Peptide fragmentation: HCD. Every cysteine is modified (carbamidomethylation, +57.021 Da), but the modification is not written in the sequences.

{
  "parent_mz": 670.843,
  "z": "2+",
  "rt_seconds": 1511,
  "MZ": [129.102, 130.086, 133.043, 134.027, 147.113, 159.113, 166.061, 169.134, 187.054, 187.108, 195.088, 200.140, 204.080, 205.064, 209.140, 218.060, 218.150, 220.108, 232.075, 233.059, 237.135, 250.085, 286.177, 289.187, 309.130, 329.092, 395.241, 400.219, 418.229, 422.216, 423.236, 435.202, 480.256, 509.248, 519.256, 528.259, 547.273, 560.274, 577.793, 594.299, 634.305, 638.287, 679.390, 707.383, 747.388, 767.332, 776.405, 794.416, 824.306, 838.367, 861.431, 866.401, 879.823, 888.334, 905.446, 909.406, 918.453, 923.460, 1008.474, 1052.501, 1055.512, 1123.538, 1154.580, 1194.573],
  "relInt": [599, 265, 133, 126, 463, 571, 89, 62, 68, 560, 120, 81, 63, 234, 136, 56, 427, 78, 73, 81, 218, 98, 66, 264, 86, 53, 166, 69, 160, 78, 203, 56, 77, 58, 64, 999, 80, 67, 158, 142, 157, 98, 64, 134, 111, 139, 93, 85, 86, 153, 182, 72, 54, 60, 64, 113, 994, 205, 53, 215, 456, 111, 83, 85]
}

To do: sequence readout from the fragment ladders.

The uncharged mass of the precursor at m/z 670.843 (2+) is 1339.671 Da.

y-ion ladder, read starting at the C-terminus, from H2O plus a proton (19.018):
y1 147.113: +128.095 = K
y2 218.150: +71.037 = A
y3 289.187: +71.037 = A
y4 418.229: +129.042 = E
y5 547.273: +129.044 = E
y6 634.305: +87.032 = S
y7 747.388: +113.083 = L/I
y8 861.431: +114.043 = N
y9 918.453: +57.022 = G
y10 1055.512: +137.059 = H
y11 1154.580: +99.068 = V
From the last y ion up to MH+: 186.10 = a gap consistent with W, or S + V

b series, read from the N-terminus, beginning at a proton (1.007):
b2 187.108: +186.101 = a gap consistent with S + V
b3 286.177: +99.069 = V
b4 423.236: +137.059 = H
b5 480.256: +57.020 = G
b6 594.299: +114.043 = N
b7 707.383: +113.084 = L/I
b8 794.416: +87.033 = S
b9 923.460: +129.044 = E
b10 1052.501: +129.041 = E
b11 1123.538: +71.037 = A
b12 1194.573: +71.035 = A
Subtract the last b ion from the whole peptide (MH+, less water): 128.10 = K

The steps fix (186.101 Da)VHGNLSEEAAK, where a mass stands for residues that they leave open. Any L could be I.

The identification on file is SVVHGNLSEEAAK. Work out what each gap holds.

186.101 Da is SV, whose residues add up to 186.100.
Whole peptide: calculated 1339.673 Da, measured 1339.671.

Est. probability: 99%
Peaks accounted for: y1 at 147.113 | y2 at 218.150 | y3 at 289.187 | y4 at 418.229 | y5 at 547.273 | y6 at 634.305 | y7 at 747.388 | y8 at 861.431 | y9 at 918.453 | y10 at 1055.512 | y10^2 at 528.259 | y11 at 1154.580 | y11^2 at 577.793 | b2 at 187.108 | b3 at 286.177 | b4 at 423.236 | b5 at 480.256 | b6 at 594.299 | b7 at 707.383 | b8 at 794.416 | b9 at 923.460 | b10 at 1052.501 | b11 at 1123.538 | b12 at 1194.573 | y1-H2O at 129.102 | y1-NH3 at 130.086 | y2-H2O at 200.140 | y4-H2O at 400.219 | y8-H2O^2 at 422.216 | y10-H2O^2 at 519.256 | b8-H2O at 776.405 | b9-H2O at 905.446 | a2 at 159.113 | a4 at 395.241 | a7 at 679.390 | HG internal at 195.088 | VH-CO internal at 209.140 | VH internal at 237.135 | HGN internal at 309.130